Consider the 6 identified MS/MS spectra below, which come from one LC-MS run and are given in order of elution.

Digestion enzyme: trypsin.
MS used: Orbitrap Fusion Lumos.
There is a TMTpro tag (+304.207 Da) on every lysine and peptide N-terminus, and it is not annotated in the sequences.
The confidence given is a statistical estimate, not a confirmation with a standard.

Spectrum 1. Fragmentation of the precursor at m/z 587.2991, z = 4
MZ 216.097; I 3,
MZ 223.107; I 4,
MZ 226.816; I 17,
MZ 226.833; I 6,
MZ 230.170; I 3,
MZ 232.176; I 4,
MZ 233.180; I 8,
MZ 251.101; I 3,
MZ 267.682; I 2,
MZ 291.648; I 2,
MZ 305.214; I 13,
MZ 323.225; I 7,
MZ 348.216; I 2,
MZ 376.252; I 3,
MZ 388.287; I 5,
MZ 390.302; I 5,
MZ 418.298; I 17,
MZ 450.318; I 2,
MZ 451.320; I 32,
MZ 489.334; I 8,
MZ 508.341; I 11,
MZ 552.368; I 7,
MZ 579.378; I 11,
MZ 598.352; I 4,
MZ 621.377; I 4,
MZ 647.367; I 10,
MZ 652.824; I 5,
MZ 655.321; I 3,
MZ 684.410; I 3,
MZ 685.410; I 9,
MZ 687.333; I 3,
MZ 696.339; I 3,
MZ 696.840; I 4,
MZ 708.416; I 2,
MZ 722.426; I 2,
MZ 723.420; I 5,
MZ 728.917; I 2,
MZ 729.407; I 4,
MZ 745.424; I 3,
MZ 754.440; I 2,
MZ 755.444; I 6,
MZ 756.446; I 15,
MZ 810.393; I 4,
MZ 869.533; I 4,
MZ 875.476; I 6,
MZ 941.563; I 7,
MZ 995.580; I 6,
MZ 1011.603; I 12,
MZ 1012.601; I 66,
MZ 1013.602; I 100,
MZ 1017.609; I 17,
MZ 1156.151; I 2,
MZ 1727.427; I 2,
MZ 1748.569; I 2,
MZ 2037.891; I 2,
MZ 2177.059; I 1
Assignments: {"y1 +K": 451.32, "y2 +M[Oxidation]": 598.35, "b1 +L": 418.30, "b3 +ND": 647.37, "b5 +VE": 875.48, "b8++ +YHE": 652.82, "b9++ +S": 696.34, "b11++ +ID": 810.39, "b4-NH3": 729.41, "b9-H2O++": 687.33, "a1": 390.30, "whole tag": 305.21, "b9++ isotope": 696.84}
Putative peptide: LNDVEYHESIDEM[Oxidation]K - secure

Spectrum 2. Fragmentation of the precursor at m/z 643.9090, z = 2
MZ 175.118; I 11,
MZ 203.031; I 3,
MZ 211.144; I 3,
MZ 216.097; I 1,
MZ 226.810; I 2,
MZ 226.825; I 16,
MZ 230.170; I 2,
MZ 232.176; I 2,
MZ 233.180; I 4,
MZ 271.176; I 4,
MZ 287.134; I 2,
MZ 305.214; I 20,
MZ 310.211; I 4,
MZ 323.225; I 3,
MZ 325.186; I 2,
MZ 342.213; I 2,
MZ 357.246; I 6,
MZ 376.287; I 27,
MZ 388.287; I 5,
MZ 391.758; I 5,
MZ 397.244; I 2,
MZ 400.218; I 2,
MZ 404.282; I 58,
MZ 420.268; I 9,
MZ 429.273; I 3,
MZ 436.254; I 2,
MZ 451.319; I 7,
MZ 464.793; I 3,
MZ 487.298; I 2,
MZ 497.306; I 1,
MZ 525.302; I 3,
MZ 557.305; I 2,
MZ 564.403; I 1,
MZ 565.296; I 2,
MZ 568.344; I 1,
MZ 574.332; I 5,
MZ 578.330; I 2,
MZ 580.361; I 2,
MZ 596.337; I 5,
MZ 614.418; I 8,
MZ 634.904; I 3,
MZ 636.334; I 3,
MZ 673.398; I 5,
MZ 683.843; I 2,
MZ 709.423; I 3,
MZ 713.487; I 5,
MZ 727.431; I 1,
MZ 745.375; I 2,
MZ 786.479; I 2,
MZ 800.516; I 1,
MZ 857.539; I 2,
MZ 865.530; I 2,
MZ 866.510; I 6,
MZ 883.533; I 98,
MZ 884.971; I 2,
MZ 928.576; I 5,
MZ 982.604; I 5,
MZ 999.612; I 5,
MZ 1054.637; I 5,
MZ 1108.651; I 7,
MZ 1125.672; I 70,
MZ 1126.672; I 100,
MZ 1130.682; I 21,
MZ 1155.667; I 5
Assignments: {"y1 +R": 175.12, "y5": 487.30, "y6 +S": 574.33, "y7 +V": 673.40, "y8 +L": 786.48, "y9 +P": 883.53, "b1 +V": 404.28, "b3 +PL": 614.42, "b4 +V": 713.49, "b5 +S": 800.52, "b6 +G": 857.54, "b7 +A": 928.58, "b8 +A": 999.61, "y2-NH3": 271.18, "y3-NH3": 342.21, "y6-NH3": 557.31, "y9-H2O": 865.53, "y9-NH3": 866.51, "a1": 376.29, "prec-H2O++": 634.90, "internal PL": 211.14, "internal SGA": 216.10, "internal SGAA": 287.13, "internal PLV": 310.21, "internal PLVS": 397.24, "internal PLVSGA": 525.30, "whole tag": 305.21}
Putative peptide: VPLVSGAAIR - secure

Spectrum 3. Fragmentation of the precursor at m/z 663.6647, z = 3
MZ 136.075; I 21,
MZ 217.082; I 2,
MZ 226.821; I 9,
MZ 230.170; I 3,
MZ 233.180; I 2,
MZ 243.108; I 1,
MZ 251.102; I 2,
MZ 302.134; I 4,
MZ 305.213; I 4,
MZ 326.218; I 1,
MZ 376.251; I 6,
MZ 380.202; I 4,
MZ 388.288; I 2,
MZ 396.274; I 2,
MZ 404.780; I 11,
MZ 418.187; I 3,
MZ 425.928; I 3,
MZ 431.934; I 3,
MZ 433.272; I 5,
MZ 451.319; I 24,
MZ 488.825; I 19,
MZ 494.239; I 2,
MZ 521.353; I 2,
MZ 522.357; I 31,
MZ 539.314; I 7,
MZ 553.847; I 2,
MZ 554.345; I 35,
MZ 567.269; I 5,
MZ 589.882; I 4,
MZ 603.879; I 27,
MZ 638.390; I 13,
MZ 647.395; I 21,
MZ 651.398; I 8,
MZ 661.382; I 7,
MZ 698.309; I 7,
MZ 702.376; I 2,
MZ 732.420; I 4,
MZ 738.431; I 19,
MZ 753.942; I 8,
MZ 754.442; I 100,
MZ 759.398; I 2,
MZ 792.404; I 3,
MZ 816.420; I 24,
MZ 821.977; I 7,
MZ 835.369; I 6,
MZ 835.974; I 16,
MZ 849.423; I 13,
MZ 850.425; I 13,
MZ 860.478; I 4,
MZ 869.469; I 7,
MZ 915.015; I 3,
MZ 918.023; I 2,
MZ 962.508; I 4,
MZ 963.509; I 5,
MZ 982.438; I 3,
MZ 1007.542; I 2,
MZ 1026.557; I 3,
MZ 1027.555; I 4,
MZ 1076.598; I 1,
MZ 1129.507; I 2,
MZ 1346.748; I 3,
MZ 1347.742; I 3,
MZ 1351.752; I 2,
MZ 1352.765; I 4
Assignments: {"y5": 567.27, "y6 +M": 698.31, "y7 +H": 835.37, "y7++": 418.19, "y8 +F": 982.44, "y9 +F": 1129.51, "b1 +Q": 433.27, "b3 +LD": 661.38, "b4 +A": 732.42, "b5 +Q": 860.48, "b6 +F": 1007.54, "whole tag": 305.21}
Putative peptide: QLDAQFFHMGMGFR - probable
Probably mixed in: AYYGGPLIGNALSTMR/3 at m/z 663.36, with y4 494.24, b2 539.31, b3 702.38, b4 759.40, y7 792.40, b5 816.42, y8 849.42, y9 962.51, b7 1026.56

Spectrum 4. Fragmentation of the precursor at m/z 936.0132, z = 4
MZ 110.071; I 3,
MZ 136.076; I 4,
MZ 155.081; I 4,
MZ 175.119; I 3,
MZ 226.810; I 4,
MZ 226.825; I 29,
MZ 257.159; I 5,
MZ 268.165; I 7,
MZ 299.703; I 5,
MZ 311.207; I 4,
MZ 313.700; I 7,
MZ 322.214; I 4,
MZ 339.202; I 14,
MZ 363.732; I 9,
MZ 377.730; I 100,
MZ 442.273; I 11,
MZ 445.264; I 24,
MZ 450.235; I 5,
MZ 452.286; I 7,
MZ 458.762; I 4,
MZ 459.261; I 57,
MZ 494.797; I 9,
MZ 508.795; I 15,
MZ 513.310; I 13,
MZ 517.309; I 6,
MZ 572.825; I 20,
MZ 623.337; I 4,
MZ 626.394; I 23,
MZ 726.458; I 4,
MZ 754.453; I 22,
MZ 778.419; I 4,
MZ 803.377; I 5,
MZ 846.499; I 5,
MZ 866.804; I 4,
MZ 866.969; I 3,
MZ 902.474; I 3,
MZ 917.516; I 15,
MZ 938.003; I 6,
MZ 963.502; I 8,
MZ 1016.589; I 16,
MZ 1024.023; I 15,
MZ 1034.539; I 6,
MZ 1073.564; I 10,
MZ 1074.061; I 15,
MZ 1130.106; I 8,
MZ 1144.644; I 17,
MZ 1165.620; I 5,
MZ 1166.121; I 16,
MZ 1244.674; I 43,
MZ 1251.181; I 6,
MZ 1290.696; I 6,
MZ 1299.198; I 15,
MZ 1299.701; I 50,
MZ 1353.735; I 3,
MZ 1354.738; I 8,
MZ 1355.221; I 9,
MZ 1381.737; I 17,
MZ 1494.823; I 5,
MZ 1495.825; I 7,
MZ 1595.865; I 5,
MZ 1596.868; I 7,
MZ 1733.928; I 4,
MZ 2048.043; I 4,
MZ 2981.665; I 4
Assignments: {"y1 +R": 175.12, "y7": 778.42, "y9 +GQ": 963.50, "y10 +A": 1034.54, "y12 +PL": 1244.67, "y13 +H": 1381.74, "y14 +I": 1494.82, "y15 +T": 1595.87, "y16++ +H": 866.97, "y18++ +AA": 938.00, "y20++ +GD": 1024.02, "y21++ +V": 1073.56, "y22++ +L": 1130.11, "y23++ +A": 1165.62, "y26++ +PGL": 1299.20, "b1 +H": 442.27, "b2 +A": 513.31, "b2++": 257.16, "b3 +L": 626.39, "b3++": 313.70, "b4 +Q": 754.45, "b4++": 377.73, "b5 +Y": 917.52, "b5++": 459.26, "b6 +V": 1016.59, "b6++": 508.80, "b7 +Q": 1144.64, "b7++": 572.83, "y26-NH3++": 1290.70, "a4": 726.46, "internal PG": 155.08, "internal PGL": 268.17, "internal PGLA": 339.20, "internal PGLAL": 452.29, "imm H": 110.07, "imm Y": 136.08, "y21++ isotope": 1074.06, "y14 isotope": 1495.83, "y15 isotope": 1596.87}
Putative peptide: HALQYVQPGLALVGDAAHTIHPLAGQGVNLGYR - secure

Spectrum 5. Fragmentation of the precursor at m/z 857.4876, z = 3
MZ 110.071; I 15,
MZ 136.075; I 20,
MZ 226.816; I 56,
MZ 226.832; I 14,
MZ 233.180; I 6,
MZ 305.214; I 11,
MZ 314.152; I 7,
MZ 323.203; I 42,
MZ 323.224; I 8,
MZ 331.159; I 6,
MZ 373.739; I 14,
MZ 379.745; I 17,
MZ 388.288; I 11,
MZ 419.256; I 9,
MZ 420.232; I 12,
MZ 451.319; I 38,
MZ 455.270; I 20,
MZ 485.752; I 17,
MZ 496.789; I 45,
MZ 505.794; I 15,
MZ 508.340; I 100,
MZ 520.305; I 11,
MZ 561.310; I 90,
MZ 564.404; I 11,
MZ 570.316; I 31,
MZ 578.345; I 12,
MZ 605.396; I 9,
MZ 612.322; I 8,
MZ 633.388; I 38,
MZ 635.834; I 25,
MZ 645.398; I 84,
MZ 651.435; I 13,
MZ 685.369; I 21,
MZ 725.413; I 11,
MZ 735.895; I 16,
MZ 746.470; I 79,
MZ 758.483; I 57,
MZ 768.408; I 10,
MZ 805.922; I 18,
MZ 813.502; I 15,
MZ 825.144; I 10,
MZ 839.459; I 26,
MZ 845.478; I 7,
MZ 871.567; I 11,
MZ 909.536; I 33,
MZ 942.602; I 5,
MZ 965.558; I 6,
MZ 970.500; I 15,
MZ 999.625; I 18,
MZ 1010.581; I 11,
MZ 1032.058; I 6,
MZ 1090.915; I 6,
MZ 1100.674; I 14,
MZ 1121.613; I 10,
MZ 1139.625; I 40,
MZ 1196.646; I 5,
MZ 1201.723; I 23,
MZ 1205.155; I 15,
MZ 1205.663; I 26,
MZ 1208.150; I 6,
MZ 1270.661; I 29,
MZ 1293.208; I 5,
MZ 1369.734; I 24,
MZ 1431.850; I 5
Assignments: {"y1 +K": 451.32, "y2 +G": 508.34, "y3 +H": 645.40, "y3++": 323.20, "y4 +I": 758.48, "y4++": 379.75, "y5 +I": 871.57, "y6 +A": 942.60, "y7 +G": 999.63, "y8 +T": 1100.67, "y9 +T": 1201.72, "b1 +N": 419.26, "b2 +T": 520.31, "b3 +L": 633.39, "b4 +L": 746.47, "b5 +Y": 909.54, "b6 +T": 1010.58, "b7 +E": 1139.63, "b8 +M": 1270.66, "b9 +V": 1369.73, "b16++": 1032.06, "b7-H2O": 1121.61, "a3": 605.40, "internal TTGA": 331.16, "imm H": 110.07, "imm Y": 136.08, "whole tag": 305.21}
Putative peptide: NTLLYTEMVTTGAIIHGK - secure

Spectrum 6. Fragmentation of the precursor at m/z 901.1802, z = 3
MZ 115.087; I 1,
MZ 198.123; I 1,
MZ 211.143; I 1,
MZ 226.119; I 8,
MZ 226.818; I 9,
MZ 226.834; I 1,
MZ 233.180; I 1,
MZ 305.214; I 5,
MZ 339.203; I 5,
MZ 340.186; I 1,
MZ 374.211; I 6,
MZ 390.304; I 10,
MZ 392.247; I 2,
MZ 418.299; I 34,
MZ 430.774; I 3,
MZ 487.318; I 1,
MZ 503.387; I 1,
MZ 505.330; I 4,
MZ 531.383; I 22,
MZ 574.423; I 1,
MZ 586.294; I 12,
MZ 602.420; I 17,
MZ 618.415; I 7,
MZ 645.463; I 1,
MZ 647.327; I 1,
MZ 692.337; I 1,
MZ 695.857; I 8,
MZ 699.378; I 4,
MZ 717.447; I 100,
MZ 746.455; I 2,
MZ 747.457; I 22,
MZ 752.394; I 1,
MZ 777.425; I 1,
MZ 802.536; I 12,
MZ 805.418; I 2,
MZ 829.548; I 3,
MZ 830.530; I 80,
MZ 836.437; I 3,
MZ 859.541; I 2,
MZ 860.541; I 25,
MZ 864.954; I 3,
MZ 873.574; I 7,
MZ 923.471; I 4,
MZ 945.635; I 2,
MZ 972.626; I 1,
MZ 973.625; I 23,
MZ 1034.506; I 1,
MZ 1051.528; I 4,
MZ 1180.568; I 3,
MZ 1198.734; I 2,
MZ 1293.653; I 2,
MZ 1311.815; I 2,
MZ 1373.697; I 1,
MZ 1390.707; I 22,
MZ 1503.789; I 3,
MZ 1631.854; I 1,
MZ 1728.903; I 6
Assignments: {"y3 +AQR": 374.21, "y5 +PD": 586.29, "y6 +L": 699.38, "y7 +H": 836.44, "y8 +S": 923.47, "y9 +Q": 1051.53, "y10 +E": 1180.57, "y11 +L": 1293.65, "y11++": 647.33, "y12 +P": 1390.71, "y12++": 695.86, "y13 +L": 1503.79, "y13++": 752.39, "y14 +Q": 1631.85, "y15 +P": 1728.90, "y15++": 864.95, "b1 +S": 392.25, "b2 +L": 505.33, "b3 +I": 618.42, "b4 +E": 747.46, "b5 +L": 860.54, "b6 +L": 973.63, "b8 +PQ": 1198.73, "b9 +L": 1311.82, "y9-NH3": 1034.51, "b2-H2O": 487.32, "a6": 945.64, "internal LPQ": 339.20, "internal PLE": 340.19, "internal PLEQSH": 692.34, "whole tag": 305.21}
Putative peptide: SLIELLPQLPLEQSHLPDAQR - secure